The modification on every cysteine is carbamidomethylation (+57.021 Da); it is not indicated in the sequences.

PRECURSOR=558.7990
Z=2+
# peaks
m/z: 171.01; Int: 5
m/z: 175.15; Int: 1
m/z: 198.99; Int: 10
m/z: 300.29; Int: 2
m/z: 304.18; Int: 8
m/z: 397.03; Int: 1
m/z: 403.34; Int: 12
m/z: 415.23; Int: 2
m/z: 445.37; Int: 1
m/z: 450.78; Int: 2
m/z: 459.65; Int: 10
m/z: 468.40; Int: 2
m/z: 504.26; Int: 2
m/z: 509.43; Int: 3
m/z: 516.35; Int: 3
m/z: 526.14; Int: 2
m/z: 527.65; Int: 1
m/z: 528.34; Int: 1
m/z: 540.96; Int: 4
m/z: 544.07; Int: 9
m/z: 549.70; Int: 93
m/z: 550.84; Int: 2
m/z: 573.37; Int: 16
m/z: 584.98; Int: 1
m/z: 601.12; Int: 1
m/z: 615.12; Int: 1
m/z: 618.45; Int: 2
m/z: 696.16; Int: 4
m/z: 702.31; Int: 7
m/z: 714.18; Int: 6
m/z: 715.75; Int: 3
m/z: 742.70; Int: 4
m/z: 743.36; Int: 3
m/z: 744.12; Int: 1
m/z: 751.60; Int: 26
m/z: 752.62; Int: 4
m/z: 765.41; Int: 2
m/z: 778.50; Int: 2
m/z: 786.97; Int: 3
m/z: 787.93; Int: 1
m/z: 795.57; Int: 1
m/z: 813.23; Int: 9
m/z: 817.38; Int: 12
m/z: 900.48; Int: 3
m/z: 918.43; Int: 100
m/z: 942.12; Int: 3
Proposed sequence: VVTDEGLVER - secure, 99%
Formula: C47H81N13O18; Intensity explained: 80%; Bonds covered: 8 of 9; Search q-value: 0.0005; Precursor neutral mass: 1115.583 Da
Annotated peaks:
171.01: a2
198.99: b2
304.18: y2
403.34: y3
415.23: b4
459.65: y8++
509.43: y9++
516.35: y4
544.07: b5
549.70: precursor-H2O++
573.37: y5
696.16: b7-H2O
702.31: y6
714.18: b7
813.23: b8
817.38: y7
900.48: y8-H2O
918.43: y8

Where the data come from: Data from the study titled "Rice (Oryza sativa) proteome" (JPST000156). Organism of origin: Oryza sativa. Shotgun proteogenomics of undifferentiated cultured rice cells to build a proteome database that maps peptides to the rice genome and finds novel gene features. Tryptic digests were analysed unfractionated or after strong cation exchange or isoelectric focusing fractionation. Experimental condition: material: undifferentiated cultured cells; extract: tryptic digest; fraction: SCX fraction 2. Proteolysis was carried out with trypsin. Instrument = LTQ Orbitrap. Fragments were measured at unit resolution, so match them within 0.5 m/z.